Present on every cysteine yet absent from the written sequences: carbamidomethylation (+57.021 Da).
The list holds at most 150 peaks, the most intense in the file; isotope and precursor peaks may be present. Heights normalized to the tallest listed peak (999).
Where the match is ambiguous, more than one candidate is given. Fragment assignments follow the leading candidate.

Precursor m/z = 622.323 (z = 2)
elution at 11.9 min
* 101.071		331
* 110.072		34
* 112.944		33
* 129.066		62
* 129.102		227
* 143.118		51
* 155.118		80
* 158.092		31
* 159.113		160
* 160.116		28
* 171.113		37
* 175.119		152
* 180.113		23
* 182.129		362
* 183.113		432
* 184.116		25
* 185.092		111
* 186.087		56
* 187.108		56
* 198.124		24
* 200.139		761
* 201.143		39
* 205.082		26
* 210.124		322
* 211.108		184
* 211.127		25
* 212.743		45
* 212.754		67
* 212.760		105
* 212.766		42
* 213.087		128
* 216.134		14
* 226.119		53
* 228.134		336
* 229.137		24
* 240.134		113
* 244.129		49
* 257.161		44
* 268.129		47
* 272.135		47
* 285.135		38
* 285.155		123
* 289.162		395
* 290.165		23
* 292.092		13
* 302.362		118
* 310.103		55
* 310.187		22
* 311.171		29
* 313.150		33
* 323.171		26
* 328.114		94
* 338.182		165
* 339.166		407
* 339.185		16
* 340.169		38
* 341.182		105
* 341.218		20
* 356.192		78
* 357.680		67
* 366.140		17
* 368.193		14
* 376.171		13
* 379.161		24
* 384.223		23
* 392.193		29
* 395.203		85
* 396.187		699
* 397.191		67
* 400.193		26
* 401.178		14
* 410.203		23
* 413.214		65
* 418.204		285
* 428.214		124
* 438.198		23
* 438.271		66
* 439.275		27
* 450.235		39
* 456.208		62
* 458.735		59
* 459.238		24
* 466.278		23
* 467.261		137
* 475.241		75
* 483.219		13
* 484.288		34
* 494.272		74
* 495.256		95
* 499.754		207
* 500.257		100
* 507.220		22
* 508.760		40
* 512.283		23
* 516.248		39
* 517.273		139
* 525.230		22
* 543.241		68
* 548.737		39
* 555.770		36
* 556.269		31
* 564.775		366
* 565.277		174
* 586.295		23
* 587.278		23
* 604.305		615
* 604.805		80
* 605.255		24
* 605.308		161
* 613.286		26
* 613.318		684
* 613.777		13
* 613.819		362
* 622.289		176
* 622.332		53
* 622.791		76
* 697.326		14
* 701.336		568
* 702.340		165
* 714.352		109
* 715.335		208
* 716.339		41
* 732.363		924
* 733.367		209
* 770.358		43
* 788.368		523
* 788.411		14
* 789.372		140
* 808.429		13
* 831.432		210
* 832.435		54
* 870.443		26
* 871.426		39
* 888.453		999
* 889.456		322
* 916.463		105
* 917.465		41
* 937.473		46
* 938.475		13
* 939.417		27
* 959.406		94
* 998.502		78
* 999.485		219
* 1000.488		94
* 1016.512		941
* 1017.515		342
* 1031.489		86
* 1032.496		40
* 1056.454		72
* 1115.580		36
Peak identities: 175.119 y1, 289.162 y2, 418.204 y3, 517.273 y4, 604.305 y5, 732.363 y6, 831.432 y7, 888.453 y8, 1016.512 y9, 508.760 y9++, 1115.580 y10, 228.134 b2, 356.192 b3, 413.214 b4, 512.283 b5, 158.092 y1-NH3, 272.135 y2-NH3, 400.193 y3-H2O, 401.178 y3-NH3, 586.295 y5-H2O, 587.278 y5-NH3, 714.352 y6-H2O, 715.335 y6-NH3, 357.680 y6-H2O++, 870.443 y8-H2O, 871.426 y8-NH3, 998.502 y9-H2O, 999.485 y9-NH3, 499.754 y9-H2O++, 210.124 b2-H2O, 211.108 b2-NH3, 338.182 b3-H2O, 339.166 b3-NH3, 395.203 b4-H2O, 396.187 b4-NH3, 494.272 b5-H2O, 495.256 b5-NH3, 808.429 b8-H2O, 937.473 b9-H2O, 101.071 a1, 200.139 a2, 484.288 a5, 613.318 precursor-H2O++, 159.113 internal SV-CO, 186.087 internal QG, 187.108 internal SV, 285.155 internal VQG, 384.223 internal VQGV, 160.116 internal SV-CO 13C, 201.143 a2 13C, 211.127 b2-H2O 13C, 229.137 b2 13C, 290.165 y2 13C, 339.185 b3-H2O 13C, 340.169 b3-NH3 13C, 397.191 b4-NH3 13C, 500.257 y9-H2O++ 13C, 605.308 y5 13C, 613.819 precursor-H2O++ 13C, 716.339 y6-NH3 13C, 733.367 y6 13C, 832.435 y7 13C, 889.456 y8 13C, 938.475 b9-H2O 13C, 1000.488 y9-NH3 13C, 1017.515 y9 13C
Sequence: QVQGVQSVENR (99%)
Mods: none; Monoisotopic mass: 1242.6317 Da

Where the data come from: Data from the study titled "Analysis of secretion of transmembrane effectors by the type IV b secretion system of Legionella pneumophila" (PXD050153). The sample is from Legionella pneumophila. Digestion protease: trypsin. Instrument: Q Exactive (fragmentation by HCD).